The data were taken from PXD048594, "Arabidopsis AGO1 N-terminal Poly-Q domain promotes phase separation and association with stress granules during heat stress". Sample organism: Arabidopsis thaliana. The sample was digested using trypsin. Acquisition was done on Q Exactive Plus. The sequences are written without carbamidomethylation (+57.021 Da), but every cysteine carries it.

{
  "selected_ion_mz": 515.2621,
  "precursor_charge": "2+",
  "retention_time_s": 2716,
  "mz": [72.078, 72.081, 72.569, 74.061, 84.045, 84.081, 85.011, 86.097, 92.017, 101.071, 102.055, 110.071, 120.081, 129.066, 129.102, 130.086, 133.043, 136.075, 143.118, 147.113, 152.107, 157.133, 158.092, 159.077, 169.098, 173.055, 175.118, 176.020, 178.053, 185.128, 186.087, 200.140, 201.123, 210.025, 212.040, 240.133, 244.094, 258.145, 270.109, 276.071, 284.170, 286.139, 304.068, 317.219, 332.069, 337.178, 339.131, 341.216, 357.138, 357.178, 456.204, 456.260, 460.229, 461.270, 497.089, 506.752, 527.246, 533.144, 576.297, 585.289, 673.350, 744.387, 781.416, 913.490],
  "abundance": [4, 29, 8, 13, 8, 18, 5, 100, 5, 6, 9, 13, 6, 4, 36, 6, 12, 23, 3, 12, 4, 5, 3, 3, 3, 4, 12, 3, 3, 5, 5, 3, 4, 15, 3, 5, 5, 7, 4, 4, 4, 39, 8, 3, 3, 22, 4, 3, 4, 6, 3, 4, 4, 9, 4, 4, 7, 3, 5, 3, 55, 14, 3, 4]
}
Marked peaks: {"147.113": "y1", "317.219": "y3", "461.270": "y5", "576.297": "y6", "673.350": "y7", "337.178": "y7^2+", "744.387": "y8", "173.055": "b2", "286.139": "b3", "357.178": "b4", "129.102": "y1-H2O", "130.086": "y1-NH3", "200.140": "y2-H2O", "201.123": "y2-NH3", "258.145": "a3", "506.752": "precursor-NH3^2+", "157.133": "int LA-CO", "169.098": "int AP", "185.128": "int LA", "270.109": "int PDG", "357.138": "int PDGS", "527.246": "int PDGSVA", "72.081": "imm. V", "84.081": "imm. K-NH3", "86.097": "imm. L/I"}
Peptide: GDLAPDGSVAK
Reliability: near certain
Calculated mass: 1028.5138 Da | Precursor error: -4.1 ppm | Bonds covered: 7 of 10 | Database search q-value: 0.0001 | Measured neutral mass: 1028.510 Da | Residues whose order the peaks leave open: G1-D2, G7-S8, V9-A10